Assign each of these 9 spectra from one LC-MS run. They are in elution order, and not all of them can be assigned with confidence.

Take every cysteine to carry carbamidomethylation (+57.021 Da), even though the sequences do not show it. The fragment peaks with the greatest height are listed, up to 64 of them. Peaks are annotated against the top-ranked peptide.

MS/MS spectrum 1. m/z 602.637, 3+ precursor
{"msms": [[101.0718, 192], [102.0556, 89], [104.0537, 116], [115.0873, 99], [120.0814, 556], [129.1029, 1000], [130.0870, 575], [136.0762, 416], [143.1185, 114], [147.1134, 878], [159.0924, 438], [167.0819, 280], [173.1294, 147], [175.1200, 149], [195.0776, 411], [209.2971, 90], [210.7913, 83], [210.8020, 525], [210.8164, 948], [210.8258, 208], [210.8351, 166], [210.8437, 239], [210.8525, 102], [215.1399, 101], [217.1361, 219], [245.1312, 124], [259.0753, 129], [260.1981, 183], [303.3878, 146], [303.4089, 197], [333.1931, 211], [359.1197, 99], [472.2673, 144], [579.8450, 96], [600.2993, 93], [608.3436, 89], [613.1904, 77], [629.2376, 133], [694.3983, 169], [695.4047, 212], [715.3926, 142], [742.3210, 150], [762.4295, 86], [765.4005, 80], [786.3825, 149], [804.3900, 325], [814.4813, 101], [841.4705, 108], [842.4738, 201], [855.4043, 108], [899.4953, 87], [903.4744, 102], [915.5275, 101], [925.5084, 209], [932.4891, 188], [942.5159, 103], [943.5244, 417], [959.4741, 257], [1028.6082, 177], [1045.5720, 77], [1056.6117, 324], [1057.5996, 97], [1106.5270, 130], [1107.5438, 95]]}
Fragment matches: 147.1134 [y1 +K], 333.1931 [y2 +W], 804.3900 [y6], 932.4891 [y7 +K], 1045.5720 [y8 +I], 765.4005 [y12++], 129.1029 [y1-H2O], 130.0870 [y1-NH3], 786.3825 [y6-H2O], 259.0753 [b2-NH3], 629.2376 [b5-H2O], 742.3210 [b6-H2O], 855.4043 [b7-H2O], 101.0718 [a1], 359.1197 [NDE internal], 102.0556 [immonium E], 104.0537 [immonium M], 159.0924 [immonium W]
Hits:
- QM[Oxidation]NQELIKNDELWK picked at isotope +1 0.90
Modified residues: oxidation on M2; Calculated mass: 1803.8825 Da; Bond coverage: 6 of 13; Species: Drosophila melanogaster

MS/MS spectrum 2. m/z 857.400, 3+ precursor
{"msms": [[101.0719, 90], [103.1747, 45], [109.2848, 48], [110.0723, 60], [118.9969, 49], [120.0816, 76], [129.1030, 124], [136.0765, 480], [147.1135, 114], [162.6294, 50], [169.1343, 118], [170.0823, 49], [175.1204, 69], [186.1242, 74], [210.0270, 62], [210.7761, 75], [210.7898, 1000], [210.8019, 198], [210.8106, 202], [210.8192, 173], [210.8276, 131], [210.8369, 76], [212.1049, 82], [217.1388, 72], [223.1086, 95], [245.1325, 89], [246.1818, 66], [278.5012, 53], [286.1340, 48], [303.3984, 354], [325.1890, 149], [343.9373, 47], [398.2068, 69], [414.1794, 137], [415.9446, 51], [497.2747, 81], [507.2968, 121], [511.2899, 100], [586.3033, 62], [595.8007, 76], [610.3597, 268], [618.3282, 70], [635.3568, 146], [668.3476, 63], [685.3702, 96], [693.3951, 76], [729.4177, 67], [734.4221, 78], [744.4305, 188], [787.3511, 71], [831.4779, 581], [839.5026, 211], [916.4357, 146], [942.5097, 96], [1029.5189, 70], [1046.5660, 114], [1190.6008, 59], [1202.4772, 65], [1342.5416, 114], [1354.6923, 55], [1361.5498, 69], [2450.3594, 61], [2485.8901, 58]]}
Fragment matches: 147.1135 [y1 +K], 246.1818 [y2 +V], 507.2968 [y4 +FN], 635.3568 [y5 +Q], 734.4221 [y6 +V], 831.4779 [y7 +P], 1046.5660 [y9 +SQ], 414.1794 [b3 +FEH], 787.3511 [b6 +IME], 1202.4772 [b10], 129.1030 [y1-H2O], 618.3282 [y5-NH3], 942.5097 [y8-NH3], 1342.5416 [b12-H2O], 325.1890 [QPV internal], 586.3033 [PVQFN internal], 685.3702 [PVQFNV internal], 101.0719 [immonium Q], 110.0723 [immonium H], 120.0816 [immonium F], 136.0765 [immonium Y]
Hits:
- FEHIMENGEDASYSQPVQFNVK picked at isotope +1 0.90
Modified residues: none; Calculated mass: 2568.1591 Da; Bond coverage: 10 of 21; Species: Drosophila melanogaster

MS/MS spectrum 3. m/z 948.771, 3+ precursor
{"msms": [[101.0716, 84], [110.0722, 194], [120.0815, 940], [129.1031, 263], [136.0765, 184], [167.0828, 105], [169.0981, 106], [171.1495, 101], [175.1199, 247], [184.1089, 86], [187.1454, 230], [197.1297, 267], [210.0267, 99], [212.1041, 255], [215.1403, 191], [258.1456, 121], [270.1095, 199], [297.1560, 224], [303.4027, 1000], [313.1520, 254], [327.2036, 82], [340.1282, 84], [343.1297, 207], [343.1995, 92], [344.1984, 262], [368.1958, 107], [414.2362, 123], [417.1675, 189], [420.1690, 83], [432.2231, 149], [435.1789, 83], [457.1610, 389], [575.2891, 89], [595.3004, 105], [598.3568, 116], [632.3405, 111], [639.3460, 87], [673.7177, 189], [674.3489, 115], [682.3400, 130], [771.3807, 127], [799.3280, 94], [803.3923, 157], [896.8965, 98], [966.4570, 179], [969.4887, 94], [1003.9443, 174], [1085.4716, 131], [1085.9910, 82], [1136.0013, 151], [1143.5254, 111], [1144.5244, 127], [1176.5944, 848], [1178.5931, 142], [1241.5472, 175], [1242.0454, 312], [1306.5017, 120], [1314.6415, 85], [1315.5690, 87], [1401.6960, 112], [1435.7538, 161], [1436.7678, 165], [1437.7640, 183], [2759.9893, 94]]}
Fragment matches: 175.1199 [y1 +R], 432.2231 [y3 +QE], 803.3923 [y6 +EIE], 966.4570 [y7 +Y], 1176.5944 [y9 +PL], 1003.9443 [y16++], 1136.0013 [y18++ +TY], 1241.5472 [y20++ +PN], 215.1403 [b2 +IT], 674.3489 [b6], 1085.4716 [b18++], 197.1297 [b2-H2O], 344.1984 [b3-H2O], 187.1454 [a2], 313.1520 [PNT internal], 101.0716 [immonium Q], 110.0722 [immonium H], 120.0815 [immonium F], 136.0765 [immonium Y], 1242.0454 [y20++ isotope]
Hits:
- ITFPNTYTNACCSHPLYEIEQER picked at isotope +1 0.95
- ITFPN[Deamidated]TYTNACCSHPLYEIEQER 0.05
Modified residues: only the fixed ones; Calculated mass: 2842.2691 Da; Bond coverage: 11 of 22

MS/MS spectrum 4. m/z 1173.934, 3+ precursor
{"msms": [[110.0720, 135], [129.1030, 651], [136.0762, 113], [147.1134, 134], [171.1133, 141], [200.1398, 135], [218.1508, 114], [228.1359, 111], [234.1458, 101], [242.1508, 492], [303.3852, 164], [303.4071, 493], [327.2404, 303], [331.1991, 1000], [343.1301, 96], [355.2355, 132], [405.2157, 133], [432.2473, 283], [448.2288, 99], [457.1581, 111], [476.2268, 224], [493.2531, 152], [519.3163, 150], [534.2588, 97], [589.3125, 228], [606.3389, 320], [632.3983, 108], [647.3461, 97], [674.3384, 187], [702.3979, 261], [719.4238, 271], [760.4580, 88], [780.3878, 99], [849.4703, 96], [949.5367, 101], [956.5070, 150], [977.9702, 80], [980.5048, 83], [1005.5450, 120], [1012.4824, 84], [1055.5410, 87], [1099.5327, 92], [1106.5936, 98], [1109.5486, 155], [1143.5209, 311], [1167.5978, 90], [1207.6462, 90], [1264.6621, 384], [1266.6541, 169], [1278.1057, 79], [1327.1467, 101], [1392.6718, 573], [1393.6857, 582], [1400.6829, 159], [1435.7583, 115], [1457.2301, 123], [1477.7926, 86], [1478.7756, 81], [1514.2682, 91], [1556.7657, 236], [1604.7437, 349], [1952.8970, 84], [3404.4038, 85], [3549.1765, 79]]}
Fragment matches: 147.1134 [y1 +K], 234.1458 [y2 +S], 331.1991 [y3 +P], 432.2473 [y4 +T], 780.3878 [y7 +NAY], 980.5048 [y9 +SL], 1109.5486 [y10 +E], 1392.6718 [y13 +PAD], 1604.7437 [y15 +PD], 1952.8970 [y18 +GYK], 1012.4824 [y19++ +A], 1327.1467 [y26++], 1400.6829 [y27++ +F], 1457.2301 [y28++ +I], 228.1359 [b2 +QV], 493.2531 [b5 +AGH], 606.3389 [b6 +L], 719.4238 [b7 +I], 1167.5978 [b11], 129.1030 [y1-H2O], 476.2268 [b5-NH3], 589.3125 [b6-NH3], 702.3979 [b7-NH3], 849.4703 [b8-NH3], 1477.7926 [b15-H2O], 1478.7756 [b15-NH3], 1055.5410 [b21-NH3++], 200.1398 [a2], 171.1133 [VA internal], 110.0720 [immonium H], 136.0762 [immonium Y], 1393.6857 [y13 isotope]
Hits:
- QVAGHLIFVN[Deamidated]STAGVAGYKPDPADESLNAYTPSK picked at isotope +1 0.90
Modified residues: deamidation on N10; Calculated mass: 3517.7365 Da; Bond coverage: 17 of 33

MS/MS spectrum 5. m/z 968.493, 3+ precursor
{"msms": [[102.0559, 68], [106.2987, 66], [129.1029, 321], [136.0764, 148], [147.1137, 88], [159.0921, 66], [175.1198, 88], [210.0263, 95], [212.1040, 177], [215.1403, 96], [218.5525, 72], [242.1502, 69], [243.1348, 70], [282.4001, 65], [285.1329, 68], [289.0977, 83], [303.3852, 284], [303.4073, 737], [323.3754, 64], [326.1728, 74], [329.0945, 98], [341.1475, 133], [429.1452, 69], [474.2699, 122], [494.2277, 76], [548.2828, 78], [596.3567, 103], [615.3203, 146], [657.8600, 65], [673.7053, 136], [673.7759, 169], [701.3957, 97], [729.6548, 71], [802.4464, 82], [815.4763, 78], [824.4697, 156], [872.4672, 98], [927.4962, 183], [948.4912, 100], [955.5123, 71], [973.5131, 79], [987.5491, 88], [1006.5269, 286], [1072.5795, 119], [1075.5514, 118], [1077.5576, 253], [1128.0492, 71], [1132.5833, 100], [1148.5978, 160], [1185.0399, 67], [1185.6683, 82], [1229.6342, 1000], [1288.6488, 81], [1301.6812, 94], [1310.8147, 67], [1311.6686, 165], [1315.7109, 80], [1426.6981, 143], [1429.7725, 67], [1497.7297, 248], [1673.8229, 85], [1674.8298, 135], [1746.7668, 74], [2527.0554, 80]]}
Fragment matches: 175.1198 [y1 +R], 474.2699 [y4 +AVE], 701.3957 [y6 +QV], 802.4464 [y7 +T], 1075.5514 [y9 +SW], 1132.5833 [y10 +G], 1229.6342 [y11 +P], 615.3203 [y11++], 872.4672 [b8], 973.5131 [b9 +T], 1072.5795 [b10 +V], 1185.6683 [b11 +L], 657.8600 [b12++ +E], 955.5123 [b9-H2O], 289.0977 [CGA internal], 102.0559 [immonium E], 136.0764 [immonium Y], 159.0921 [immonium W]
Hits:
- YGILRPGDTVLECGAAPGSWTQVAVER picked at isotope +1 0.90
Modified residues: only the fixed ones; Calculated mass: 2901.4443 Da; Bond coverage: 12 of 26; Species: Drosophila melanogaster

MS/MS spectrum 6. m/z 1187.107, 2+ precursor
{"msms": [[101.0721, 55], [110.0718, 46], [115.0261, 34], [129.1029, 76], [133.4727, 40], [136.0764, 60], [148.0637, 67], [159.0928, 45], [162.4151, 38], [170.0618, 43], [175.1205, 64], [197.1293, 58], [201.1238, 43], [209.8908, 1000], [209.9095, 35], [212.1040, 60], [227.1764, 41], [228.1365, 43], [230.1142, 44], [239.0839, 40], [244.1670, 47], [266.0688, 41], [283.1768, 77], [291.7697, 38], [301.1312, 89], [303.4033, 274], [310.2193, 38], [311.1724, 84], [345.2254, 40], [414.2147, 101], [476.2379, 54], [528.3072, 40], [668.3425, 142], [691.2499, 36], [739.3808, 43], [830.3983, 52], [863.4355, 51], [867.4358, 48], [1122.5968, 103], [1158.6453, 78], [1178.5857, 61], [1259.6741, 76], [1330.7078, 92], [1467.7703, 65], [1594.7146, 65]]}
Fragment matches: 175.1205 [y1 +R], 345.2254 [y3 +GL], 1259.6741 [y12], 1330.7078 [y13 +A], 1467.7703 [y14 +H], 301.1312 [b2 +NW], 414.2147 [b3 +L], 101.0721 [immonium Q], 110.0718 [immonium H], 159.0928 [immonium W]
Hits:
- NWLLFACHATNATAQSIQGLR picked at isotope +1 0.90
Modified residues: only the fixed ones; Calculated mass: 2371.1855 Da; Bond coverage: 7 of 20; Species: Drosophila melanogaster

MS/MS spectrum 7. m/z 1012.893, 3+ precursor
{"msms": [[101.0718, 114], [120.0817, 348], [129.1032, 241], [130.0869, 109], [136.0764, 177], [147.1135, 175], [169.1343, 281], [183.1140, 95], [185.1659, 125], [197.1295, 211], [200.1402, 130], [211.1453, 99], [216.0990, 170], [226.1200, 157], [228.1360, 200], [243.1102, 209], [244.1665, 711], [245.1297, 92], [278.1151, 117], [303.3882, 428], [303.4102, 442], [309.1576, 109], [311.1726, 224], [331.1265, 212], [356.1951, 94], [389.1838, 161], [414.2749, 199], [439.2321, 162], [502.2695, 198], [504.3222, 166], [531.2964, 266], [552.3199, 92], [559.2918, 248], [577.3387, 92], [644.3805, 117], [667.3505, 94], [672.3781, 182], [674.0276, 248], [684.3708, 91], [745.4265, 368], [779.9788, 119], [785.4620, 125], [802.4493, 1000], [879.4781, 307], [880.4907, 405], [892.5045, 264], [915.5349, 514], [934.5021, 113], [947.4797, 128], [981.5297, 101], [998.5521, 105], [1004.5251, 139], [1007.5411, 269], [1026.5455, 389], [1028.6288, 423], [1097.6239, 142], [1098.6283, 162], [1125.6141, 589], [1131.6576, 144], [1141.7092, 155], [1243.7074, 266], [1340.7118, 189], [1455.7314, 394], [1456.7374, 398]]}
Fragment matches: 147.1135 [y1 +K], 244.1665 [y2 +P], 414.2749 [y4 +GI], 577.3387 [y5 +Y], 745.4265 [y7 +PA], 802.4493 [y8 +G], 915.5349 [y9 +L], 1028.6288 [y10 +L], 1141.7092 [y11 +L], 879.4781 [b7], 1026.5455 [b8 +F], 1125.6141 [b9 +V], 1340.7118 [b11 +SQ], 1455.7314 [b12 +D], 947.4797 [b16++], 129.1032 [y1-H2O], 130.0869 [y1-NH3], 998.5521 [a8], 1097.6239 [a9], 169.1343 [PV-CO internal], 197.1295 [PV internal], 211.1453 [IP internal], 216.0990 [SQ internal], 226.1200 [GPA internal], 243.1102 [NQ internal], 311.1726 [PVN internal], 331.1265 [SQD internal], 356.1951 [NQL internal], 389.1838 [GPAY internal], 439.2321 [PVNQ internal], 502.2695 [PAYGI internal], 552.3199 [PVNQL internal], 101.0718 [immonium Q], 120.0817 [immonium F], 136.0764 [immonium Y], 1098.6283 [a9 isotope], 1456.7374 [b12 isotope]
Hits:
- AYLRDFLFVSQDPVNQLLLGPAYGIPK picked at isotope +2 0.98
Modified residues: none; Calculated mass: 3033.6328 Da; Bond coverage: 14 of 26; Species: Drosophila melanogaster

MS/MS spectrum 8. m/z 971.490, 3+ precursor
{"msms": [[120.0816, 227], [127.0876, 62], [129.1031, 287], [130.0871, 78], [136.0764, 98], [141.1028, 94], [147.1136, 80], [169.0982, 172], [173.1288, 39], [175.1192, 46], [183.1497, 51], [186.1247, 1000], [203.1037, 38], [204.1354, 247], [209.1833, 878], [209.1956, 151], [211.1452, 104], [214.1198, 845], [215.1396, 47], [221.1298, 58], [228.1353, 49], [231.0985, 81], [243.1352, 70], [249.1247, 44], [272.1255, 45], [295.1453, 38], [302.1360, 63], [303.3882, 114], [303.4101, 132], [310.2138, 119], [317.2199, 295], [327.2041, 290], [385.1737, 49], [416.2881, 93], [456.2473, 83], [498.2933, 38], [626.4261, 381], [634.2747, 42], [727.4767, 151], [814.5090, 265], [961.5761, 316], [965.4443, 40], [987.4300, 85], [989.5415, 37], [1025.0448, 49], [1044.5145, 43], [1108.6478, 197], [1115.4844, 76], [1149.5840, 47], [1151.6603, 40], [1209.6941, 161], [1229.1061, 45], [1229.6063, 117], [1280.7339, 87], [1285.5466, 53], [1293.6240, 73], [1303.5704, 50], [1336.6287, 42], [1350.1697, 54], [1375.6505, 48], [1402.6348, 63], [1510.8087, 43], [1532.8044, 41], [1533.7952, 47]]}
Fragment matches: none made
Hits: no confident match

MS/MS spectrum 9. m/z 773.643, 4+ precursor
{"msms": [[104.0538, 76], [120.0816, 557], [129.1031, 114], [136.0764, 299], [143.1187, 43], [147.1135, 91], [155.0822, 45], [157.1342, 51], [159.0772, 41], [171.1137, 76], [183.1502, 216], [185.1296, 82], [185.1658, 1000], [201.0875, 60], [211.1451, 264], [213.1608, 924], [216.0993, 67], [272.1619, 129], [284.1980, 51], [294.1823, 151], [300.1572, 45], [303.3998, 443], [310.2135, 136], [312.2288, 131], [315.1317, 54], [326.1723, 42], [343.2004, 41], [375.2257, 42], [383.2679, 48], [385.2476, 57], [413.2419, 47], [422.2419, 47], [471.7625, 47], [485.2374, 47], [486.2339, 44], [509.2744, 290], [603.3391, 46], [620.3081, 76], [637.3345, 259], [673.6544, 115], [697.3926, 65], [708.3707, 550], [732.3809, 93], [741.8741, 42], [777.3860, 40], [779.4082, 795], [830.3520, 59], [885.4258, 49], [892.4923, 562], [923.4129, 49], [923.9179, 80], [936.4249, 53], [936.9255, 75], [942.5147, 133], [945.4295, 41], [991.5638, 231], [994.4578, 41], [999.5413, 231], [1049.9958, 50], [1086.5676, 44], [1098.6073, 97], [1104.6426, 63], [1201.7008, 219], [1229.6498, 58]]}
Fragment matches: 147.1135 [y1 +K], 375.2257 [y3 +VE], 603.3391 [y5 +EV], 732.3809 [y6 +E], 942.5147 [y8 +PI], 471.7625 [y8++], 999.5413 [y9 +G], 1098.6073 [y10 +V], 1229.6498 [y11 +M], 159.0772 [b2 +SA], 272.1619 [b3 +I], 385.2476 [b4 +L], 129.1031 [y1-H2O], 104.0538 [immonium M], 120.0816 [immonium F], 136.0764 [immonium Y]
Hits:
- SAILAGDYDHLPEVAFYMVGPIEEVVEK 0.90
Modified residues: none; Calculated mass: 3090.5260 Da; Bond coverage: 11 of 27; Peptide ends: one end was not made by the enzyme

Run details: The material is from Drosophila melanogaster. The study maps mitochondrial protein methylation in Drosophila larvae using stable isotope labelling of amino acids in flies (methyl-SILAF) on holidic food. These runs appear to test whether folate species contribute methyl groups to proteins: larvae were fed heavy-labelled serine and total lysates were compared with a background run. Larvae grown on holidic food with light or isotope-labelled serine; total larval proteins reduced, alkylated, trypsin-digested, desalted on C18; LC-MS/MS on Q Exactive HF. Protease used: trypsin. Fragmented by HCD.